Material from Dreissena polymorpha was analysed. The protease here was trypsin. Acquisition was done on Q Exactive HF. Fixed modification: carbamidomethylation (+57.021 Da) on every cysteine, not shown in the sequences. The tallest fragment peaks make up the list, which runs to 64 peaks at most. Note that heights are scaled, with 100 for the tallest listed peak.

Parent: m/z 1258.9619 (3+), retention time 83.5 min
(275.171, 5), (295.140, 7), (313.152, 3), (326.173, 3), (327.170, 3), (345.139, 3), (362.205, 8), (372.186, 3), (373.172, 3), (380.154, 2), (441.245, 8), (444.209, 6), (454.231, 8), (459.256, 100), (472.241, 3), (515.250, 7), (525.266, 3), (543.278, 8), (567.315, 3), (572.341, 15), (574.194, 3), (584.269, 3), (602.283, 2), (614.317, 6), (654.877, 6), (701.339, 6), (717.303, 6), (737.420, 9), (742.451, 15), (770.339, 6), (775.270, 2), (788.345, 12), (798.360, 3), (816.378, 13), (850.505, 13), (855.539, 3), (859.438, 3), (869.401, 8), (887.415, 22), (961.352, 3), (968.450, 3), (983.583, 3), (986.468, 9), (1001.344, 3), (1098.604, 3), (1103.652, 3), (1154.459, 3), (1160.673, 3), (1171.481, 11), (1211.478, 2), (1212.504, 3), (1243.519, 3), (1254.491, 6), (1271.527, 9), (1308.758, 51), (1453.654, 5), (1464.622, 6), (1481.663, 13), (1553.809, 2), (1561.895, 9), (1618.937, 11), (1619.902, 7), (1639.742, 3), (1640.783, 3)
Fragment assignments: 459.256 is y4 | 1308.758 is y12 | 887.415 is b10 | 742.451 is y7 | 572.341 is y5 | 816.378 is b9 | 1618.937 is y16 | 1561.895 is y15 | 986.468 is b11 | 869.401 is b10-H2O | 543.278 is b6 | 362.205 is y3 | 454.231 is b5-H2O | 441.245 is y4-H2O | 295.140 is internal-PSQ-H2O | 614.317 is b7 | 654.877 is y12^2 | 701.339 is b8 | 275.171 is y2 | 326.173 is internal-PLD | 345.139 is internal-ADSA | 574.194 is internal-PNCSD | 1098.604 is y10 | 373.172 is internal-VADS | 472.241 is b5 | 567.315 is internal-PLDQL | 798.360 is b9-H2O | 968.450 is b11-H2O | 983.583 is y9 | 313.152 is internal-PSQ | 855.539 is y8 | 525.266 is b6-H2O
Match: VVADSAASDAVPLPNCSDSNWGPGVPLDQLGLIPSQK, very high, 99%
Calculated monoisotopic mass: 3773.8571 Da
Mass error: +1.8 ppm
Cleavages seen: 18 of 36
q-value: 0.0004
Protein match: Transglutaminase-like domain-containing protein (DPMN_165243, A0A9D4EVQ6)
Protein positions: 342-378
Species: Dreissena polymorpha
Precursor neutral mass: 3773.864 Da
Stretches of unproven order: V1-S5, P12-W21, P23-V25, P26-L27, G31-L32, Q36-K37